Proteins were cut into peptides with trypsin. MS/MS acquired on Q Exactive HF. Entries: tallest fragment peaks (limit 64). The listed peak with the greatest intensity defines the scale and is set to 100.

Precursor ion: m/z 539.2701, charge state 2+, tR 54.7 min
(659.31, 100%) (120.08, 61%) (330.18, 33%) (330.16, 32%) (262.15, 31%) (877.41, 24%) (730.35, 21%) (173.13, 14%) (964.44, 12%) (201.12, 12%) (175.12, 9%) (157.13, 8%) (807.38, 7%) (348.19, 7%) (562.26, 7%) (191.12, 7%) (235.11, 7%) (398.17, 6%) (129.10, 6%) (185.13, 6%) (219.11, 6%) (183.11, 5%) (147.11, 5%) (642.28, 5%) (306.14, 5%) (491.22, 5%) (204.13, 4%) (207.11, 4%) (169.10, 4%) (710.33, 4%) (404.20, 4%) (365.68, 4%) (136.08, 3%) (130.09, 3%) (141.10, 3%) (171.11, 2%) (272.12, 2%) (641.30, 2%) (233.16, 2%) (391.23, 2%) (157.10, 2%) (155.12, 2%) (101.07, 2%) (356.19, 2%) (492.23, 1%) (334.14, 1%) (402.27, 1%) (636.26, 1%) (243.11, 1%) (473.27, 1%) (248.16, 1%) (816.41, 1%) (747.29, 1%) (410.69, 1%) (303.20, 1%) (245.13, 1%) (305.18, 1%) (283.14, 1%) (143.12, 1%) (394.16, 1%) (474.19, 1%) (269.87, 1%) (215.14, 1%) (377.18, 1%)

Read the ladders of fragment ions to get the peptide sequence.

The uncharged mass of the precursor at m/z 539.2701 (2+) is 1076.526 Da.

y ions, from the C-terminus, starting at water plus a proton (19.018):
y1 175.12: +156.10 = R
y2 262.15: +87.03 = S
y3 377.18: +115.03 = D
y4 491.22: +114.04 = N
y5 562.26: +71.04 = A
y6 659.31: +97.05 = P
y7 730.35: +71.04 = A
y8 877.41: +147.06 = F
y9 964.44: +87.03 = S
Step from the last y ion to MH+: 113.09 = L/I

b ions, from the N-terminus, starting at a proton (1.007):
b2 201.12: +200.11 = a gap that could be L/I + S, or T + V
b3 348.19: +147.07 = F

The peptide assignment is LSFAPANDSR, for which the calculated mass is 1076.525 Da. The masses do not tell L from I, so that choice is not read from the ladders.

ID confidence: very high, 99%
Peak assignments: 659.31 [y6] | 120.08 [imm F] | 330.18 [b3-18] | 330.16 [y6^2] | 262.15 [y2] | 877.41 [y8] | 730.35 [y7] | 173.13 [a2] | 964.44 [y9] | 201.12 [b2] | 175.12 [y1] | 348.19 [b3] | 562.26 [y5] | 191.12 [internal FA-28] | 235.11 [internal SF] | 398.17 [internal PAND] | 219.11 [internal FA] | 183.11 [b2-18] | 642.28 [y6-17] | 306.14 [internal SFA] | 491.22 [y4] | 207.11 [internal SF-28] | 169.10 [internal AP] | 365.68 [y7^2] | 141.10 [internal AP-28] | 641.30 [y6-18] | 245.13 [y2-17] | 283.14 [internal PAN] | 474.19 [y4-17] | 377.18 [y3]